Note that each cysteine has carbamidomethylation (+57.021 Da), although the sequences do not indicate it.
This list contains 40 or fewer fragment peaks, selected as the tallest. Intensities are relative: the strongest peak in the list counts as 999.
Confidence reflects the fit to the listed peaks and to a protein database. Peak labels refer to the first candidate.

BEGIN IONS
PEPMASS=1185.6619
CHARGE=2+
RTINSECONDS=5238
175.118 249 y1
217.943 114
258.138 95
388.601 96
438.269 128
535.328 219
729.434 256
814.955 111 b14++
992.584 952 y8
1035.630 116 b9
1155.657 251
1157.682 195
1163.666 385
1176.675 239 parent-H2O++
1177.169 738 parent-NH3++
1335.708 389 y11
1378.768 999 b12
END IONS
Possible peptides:
- TLLISTLHRPMDLHVFHALR (tentative, 60%)
Measured neutral mass: 2369.309 Da

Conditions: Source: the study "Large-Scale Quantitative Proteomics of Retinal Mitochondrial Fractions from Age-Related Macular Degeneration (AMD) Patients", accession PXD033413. organism=Homo sapiens. Experimental condition: material: retinal pigment epithelium, organelle-enriched fraction; clinical group: no AMD (Minnesota Grading System stage 1). Digestion enzyme: trypsin. The peptides were measured on Orbitrap Fusion Lumos.